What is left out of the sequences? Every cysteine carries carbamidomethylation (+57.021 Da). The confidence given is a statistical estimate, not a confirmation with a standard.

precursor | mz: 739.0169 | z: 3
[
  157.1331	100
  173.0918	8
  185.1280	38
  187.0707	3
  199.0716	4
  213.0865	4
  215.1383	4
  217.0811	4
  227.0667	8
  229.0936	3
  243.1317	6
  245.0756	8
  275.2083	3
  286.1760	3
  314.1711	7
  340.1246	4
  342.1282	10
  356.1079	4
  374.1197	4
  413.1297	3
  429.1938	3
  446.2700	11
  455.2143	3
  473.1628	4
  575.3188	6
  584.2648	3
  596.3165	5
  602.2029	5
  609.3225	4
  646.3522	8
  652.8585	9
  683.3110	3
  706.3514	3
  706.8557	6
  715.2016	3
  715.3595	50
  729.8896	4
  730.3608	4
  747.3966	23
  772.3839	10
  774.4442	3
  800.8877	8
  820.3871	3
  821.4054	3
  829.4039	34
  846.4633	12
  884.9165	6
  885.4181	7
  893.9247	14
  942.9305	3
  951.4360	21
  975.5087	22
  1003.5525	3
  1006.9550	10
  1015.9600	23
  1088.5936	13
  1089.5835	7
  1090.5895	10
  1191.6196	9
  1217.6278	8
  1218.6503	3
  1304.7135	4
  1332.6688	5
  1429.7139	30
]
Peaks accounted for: 275.21 y2 +KK, 446.27 y4 +GN, 575.32 y5 +E, 646.35 y6 +A, 747.40 y7 +T, 846.46 y8 +V, 975.51 y9 +E, 1088.59 y10 +I, 1217.63 y11 +E, 609.32 y11++, 1332.67 y12 +D, 1429.71 y13 +P, 715.36 y13++, 772.38 y14++ +N, 800.89 y15++ +G, 829.40 y16++ +G, 893.92 y17++ +E, 951.44 y18++ +D, 1015.96 y19++ +E, 185.13 b2 +AI, 314.17 b3 +E, 429.19 b4 +D, 730.36 y7-NH3, 706.35 y13-H2O++, 706.86 y13-NH3++, 820.39 y16-H2O++, 884.92 y17-H2O++, 885.42 y17-NH3++, 942.93 y18-NH3++, 1006.96 y19-H2O++, 157.13 a2, 286.18 a3, 173.09 TA internal, 187.07 EG internal, 213.09 PD internal, 215.14 IE-CO internal, 217.08 ED-CO internal, 227.07 ED-H2O internal, 229.09 GGN internal, 243.13 IE internal, 245.08 ED internal, 342.13 PDE internal, 356.11 EDE-H2O internal, 374.12 EDE internal, 455.21 PDEI internal
ID: AIEDEGGNPDEIEVTAEGNKK (confidence 0.99)
Formula: C91H147N25O39 | Calculated monoisotopic mass: 2214.0288 Da | Share of listed intensity explained: 87% | Cleavages seen: 17 of 20 | Order taken from the database: A1-I2, G18-N19

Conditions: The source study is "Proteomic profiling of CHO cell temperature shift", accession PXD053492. The analysed material came from Cricetulus griseus. Sample conditions: strain: CHO-K1 (monoclonal antibody producing); material: cells; medium: SFM-II; treatment: 37 °C (no shift). Protein digestion was performed with trypsin. Setup: Orbitrap Eclipse, HCD.